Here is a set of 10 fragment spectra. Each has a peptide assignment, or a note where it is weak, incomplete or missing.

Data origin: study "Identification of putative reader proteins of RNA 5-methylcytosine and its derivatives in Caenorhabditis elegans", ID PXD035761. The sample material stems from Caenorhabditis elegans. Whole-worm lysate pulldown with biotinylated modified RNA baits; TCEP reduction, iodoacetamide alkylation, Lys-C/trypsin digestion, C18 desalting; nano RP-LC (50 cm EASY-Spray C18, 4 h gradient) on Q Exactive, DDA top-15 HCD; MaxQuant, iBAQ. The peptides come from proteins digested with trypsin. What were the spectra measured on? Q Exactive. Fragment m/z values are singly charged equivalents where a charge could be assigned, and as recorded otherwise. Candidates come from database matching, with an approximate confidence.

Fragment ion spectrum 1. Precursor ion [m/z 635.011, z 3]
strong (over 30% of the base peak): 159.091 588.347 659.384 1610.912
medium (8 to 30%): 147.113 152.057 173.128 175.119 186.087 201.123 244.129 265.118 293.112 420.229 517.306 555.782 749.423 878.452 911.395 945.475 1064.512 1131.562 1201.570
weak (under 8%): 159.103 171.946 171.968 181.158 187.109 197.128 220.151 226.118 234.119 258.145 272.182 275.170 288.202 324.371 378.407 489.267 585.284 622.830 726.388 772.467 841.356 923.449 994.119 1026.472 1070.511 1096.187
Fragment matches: 175.119: y1; 517.306: y5; 588.347: y6; 659.384: y7; 772.467: y8; 1610.912: y15; 293.112: b2; 945.475: b8; 1131.562: b9; 622.830: b10 2+; 265.118: a2; 187.109: internal SV; 226.118: internal GSV-H2O; 244.129: internal GSV; 159.091: imm(W)
Best candidate: YEPLRQSAWLAAGSVVR, probability 0.90
Calculated mass: 1902.0112 Da
Order not shown by the fragments: Y1-E2, P3-A8, G13-V16

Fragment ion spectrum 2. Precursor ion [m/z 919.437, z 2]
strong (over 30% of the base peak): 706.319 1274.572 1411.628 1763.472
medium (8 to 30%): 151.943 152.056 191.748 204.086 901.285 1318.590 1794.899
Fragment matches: 1274.572: y12; 1411.628: y13; 706.319: y13 2+
Best candidate: EALLHGEEDNVNSPSAR, probability 0.60; none of these, probability 0.40

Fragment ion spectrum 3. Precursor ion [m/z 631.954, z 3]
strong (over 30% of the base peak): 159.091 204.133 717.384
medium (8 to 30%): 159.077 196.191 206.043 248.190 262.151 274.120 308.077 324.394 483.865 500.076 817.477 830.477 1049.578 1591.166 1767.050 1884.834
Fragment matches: 204.133: y2; 717.384: y7; 830.477: y8; 274.120: b3; 159.091: imm(W)
Best candidate: AAMEEAC[Carbamidomethyl]DWIAQNTVGK, probability 0.90
Calculated mass: 1892.8397 Da
Protein: Uncharacterized protein F10E9.4 (F10E9.4, P34398)
Position in protein: 95-111
Order not shown by the fragments: A1-M3, E4-W9, A11-V15, G16-K17

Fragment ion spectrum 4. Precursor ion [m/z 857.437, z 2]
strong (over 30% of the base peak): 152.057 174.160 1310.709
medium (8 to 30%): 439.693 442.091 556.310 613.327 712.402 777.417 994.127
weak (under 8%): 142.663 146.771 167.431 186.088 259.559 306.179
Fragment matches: 556.310: y6; 613.327: y7; 712.402: y8; 1310.709: y14
Best candidate: SGMQPGLTMVVGPPGTGK, probability 0.60; none of these, probability 0.40

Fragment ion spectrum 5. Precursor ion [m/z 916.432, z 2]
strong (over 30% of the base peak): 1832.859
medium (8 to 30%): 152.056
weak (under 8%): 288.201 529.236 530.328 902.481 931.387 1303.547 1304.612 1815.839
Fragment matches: 288.201: y2; 530.328: y4; 529.236: b5; 931.387: b8
Best candidate: REGADWTDQQDLELR, probability 0.90
Calculated mass: 1830.8497 Da
Protein: Probable methylcrotonoyl-CoA carboxylase beta chain, mitochondrial (mccc-2, P34385)
Position in protein: 537-551
Order not shown by the fragments: R1-D5, W6-D8, Q9-D11, L12-E13, L14-R15

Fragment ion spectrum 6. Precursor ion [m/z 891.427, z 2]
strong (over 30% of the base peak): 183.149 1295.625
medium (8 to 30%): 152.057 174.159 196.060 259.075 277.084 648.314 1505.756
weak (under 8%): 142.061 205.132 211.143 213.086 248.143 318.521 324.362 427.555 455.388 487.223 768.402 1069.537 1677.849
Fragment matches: 768.402: y6; 1069.537: y9; 1295.625: y11; 648.314: y11 2+; 1505.756: y13; 277.084: b2; 487.223: b4; 213.086: b2-CH4SO; 259.075: b2-H2O; 183.149: internal PI-CO; 211.143: internal PI
Best candidate: EM[Oxidation]PIPESVDMYLVSR, probability 0.90
Calculated mass: 1780.8376 Da
Order not shown by the fragments: E1-M2, P3-I4, P5-E6, S7-D9, M10-R15

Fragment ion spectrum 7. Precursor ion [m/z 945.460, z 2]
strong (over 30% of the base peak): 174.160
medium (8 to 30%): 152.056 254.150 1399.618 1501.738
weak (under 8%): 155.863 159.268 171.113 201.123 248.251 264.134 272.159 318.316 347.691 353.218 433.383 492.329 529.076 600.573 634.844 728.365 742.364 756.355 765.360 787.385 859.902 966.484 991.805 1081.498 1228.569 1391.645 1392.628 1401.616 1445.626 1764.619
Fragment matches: 966.484: y8; 1081.498: y9; 1228.569: y10; 1391.645: y11; 171.113: b2; 272.159: b3; 254.150: b3-H2O; 353.218: b4-H2O
Best candidate: AVTVQYFDETDEVFVK, probability 0.90
Calculated mass: 1888.9095 Da
Protein: KH domain-containing protein akap-1 (akap-1, Q09285)
Position in protein: 707-722
Order not shown by the fragments: A1-V2, V4-Q5, E9-K16

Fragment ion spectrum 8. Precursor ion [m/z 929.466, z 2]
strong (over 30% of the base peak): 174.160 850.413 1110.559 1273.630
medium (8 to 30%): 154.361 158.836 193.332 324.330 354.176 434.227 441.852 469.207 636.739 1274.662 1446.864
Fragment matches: 434.227: y4; 850.413: y8; 1110.559: y10; 1273.630: y11; 354.176: b5-H2O; 469.207: b6-NH3
Best candidate: VSAGGNVYFIDTSLSEAK, probability 0.60; none of these, probability 0.40

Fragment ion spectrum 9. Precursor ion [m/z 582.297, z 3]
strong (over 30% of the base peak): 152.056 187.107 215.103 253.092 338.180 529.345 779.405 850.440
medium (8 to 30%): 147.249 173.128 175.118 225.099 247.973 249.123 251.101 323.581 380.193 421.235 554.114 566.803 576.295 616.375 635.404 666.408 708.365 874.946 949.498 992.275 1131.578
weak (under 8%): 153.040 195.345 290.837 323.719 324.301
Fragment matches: 175.118: y1; 529.345: y4; 666.408: y5; 1131.578: y9; 253.092: b2; 225.099: a2; 576.295: parent-H2O 3+
Best candidate: DHTFLSSYQHQLLR, probability 0.90
Calculated mass: 1743.8693 Da
Protein: 4Fe-4S ferredoxin-type domain-containing protein (cid-1, Q09409)
Position in protein: 1331-1344
Order not shown by the fragments: D1-H2, T3-L5, S6-Q9, Q11-L13

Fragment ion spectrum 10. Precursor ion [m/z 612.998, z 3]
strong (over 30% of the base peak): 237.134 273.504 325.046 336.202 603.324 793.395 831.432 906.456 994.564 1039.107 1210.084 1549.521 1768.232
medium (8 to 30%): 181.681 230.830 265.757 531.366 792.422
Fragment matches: 603.324: y5; 831.432: y7; 237.134: b2; 336.202: b3; 792.422: b7
Best candidate: VHVIDLDTIDISNLNR, probability 0.90
Calculated mass: 1835.9741 Da
Protein: SUMO-activating enzyme subunit uba-2 (uba-2, Q9NAN1)
Position in protein: 40-55
Order not shown by the fragments: V1-H2, I4-D7, T8-I9, D10-I11, S12-R16